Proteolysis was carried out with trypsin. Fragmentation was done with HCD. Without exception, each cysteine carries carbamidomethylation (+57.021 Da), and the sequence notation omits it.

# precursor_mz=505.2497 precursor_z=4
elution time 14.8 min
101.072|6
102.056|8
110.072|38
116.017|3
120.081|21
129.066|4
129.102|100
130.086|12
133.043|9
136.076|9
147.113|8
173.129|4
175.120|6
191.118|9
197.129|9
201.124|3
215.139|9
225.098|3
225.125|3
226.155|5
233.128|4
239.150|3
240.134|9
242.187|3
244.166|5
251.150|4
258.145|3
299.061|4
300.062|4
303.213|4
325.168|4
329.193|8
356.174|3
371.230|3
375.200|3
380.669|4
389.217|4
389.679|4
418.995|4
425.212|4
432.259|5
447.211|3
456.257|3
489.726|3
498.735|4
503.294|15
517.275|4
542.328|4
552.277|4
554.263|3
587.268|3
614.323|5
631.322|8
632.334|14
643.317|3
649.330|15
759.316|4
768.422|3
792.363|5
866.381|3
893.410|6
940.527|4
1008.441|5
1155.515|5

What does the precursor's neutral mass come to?
The neutral mass is 2016.970 Da, from (m/z − 1.00728) × 4.

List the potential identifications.
LKEIQNHFDTCEAERK
How sure: confident, 99%

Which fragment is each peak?
* 147.113 = y1
* 303.213 = y2
* 432.259 = y3
* 503.294 = y4
* 632.334 = y5
* 792.363 = y6
* 893.410 = y7
* 447.211 = y7++
* 1008.441 = y8
* 1155.515 = y9
* 242.187 = b2
* 371.230 = b3
* 129.102 = y1-H2O
* 130.086 = y1-NH3
* 614.323 = y5-H2O
* 759.316 = y12-NH3++
* 101.072 = immonium Q
* 102.056 = immonium E
* 110.072 = immonium H
* 120.081 = immonium F
* 133.043 = immonium C(cam)

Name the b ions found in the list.
b2 and b3.

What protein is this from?
Centrosomal protein of 128 kDa (CEP128, Q6ZU80), residues 423 to 438.

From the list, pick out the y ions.
y1, y2, y3, y4, y5, y6, y7, y8 and y9.